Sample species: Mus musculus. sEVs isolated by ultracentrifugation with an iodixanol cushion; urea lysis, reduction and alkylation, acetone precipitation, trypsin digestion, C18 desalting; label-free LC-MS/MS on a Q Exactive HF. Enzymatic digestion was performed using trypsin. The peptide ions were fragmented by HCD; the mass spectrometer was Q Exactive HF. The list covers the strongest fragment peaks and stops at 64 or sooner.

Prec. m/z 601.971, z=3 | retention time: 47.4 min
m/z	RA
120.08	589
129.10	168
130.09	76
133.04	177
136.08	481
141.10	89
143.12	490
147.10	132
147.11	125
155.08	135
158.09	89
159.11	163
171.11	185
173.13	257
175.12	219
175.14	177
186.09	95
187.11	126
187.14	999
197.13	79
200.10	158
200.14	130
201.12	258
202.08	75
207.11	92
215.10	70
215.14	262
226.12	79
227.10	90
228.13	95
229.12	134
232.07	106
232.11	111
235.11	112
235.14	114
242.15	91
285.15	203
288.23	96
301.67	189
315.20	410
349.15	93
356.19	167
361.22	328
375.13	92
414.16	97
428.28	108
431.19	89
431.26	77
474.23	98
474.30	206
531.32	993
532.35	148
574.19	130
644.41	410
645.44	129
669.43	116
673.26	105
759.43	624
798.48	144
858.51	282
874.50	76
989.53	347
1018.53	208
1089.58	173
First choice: PSDNC(cam)VFSVELQLPAK
Assignment confidence: 99%
Mods: carbamidomethylation on C5
Intensity explained: 20%
Cleavages seen: 8 of 15
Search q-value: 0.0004
What each peak is: 120.08 (imm(F)); 129.10 (y(1)-H2O); 130.09 (y(1)-NH3); 133.04 (imm(C(cam))); 147.11 (y(1)); 200.14 (y(2)-H2O); 201.12 (y(2)-NH3); 315.20 (y(3)); 414.16 (b(4)); 428.28 (y(4)); 574.19 (b(5)); 669.43 (y(6)); 673.26 (b(6)); 798.48 (y(7))